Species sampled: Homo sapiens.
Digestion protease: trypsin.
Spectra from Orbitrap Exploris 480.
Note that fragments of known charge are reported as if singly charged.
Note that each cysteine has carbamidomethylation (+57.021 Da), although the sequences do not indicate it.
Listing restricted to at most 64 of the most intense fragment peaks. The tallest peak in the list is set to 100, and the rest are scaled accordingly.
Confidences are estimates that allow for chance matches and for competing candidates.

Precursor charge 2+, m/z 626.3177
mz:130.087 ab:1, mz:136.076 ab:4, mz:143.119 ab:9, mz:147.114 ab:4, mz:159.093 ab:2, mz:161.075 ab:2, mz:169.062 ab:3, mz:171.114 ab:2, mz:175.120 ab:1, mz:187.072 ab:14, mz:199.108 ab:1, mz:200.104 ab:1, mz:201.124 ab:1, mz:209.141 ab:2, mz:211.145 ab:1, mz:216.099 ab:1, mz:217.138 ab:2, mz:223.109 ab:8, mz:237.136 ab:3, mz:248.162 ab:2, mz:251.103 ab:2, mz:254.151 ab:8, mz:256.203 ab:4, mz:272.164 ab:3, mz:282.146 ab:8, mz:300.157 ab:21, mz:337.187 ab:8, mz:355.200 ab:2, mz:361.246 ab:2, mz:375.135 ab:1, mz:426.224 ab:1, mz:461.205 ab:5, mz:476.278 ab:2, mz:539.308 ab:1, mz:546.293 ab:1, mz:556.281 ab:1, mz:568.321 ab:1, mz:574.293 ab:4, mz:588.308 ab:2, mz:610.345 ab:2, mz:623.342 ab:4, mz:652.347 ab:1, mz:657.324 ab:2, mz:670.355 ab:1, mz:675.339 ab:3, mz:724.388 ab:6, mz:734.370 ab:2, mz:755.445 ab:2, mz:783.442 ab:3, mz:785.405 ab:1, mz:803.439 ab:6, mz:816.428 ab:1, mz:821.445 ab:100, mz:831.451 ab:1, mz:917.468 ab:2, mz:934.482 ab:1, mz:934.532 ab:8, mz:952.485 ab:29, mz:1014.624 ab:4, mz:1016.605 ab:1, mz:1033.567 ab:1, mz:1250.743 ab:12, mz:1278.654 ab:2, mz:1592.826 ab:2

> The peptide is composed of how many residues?
It contains 11 residues.

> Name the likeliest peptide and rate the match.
{"EGIMPTFDLTK": 0.99}

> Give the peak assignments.
147.114  y1
248.162  y2
361.246  y3
476.278  y4
623.342  y5
724.388  y6
821.445  y7
952.485  y8
187.072  b2
300.157  b3
130.087  y1-17
803.439  y7-18
934.482  y8-18
169.062  b2-18
282.146  b3-18
272.164  a3
143.119  int GI-28
171.114  int GI
199.108  int PT
461.205  int PTFD
574.293  int PTFDL
675.339  int PTFDLT

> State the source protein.
P antigen family member 2 (PAGE2, Q7Z2X7), residues 92 to 102 (other genes whose proteins hold it: 1).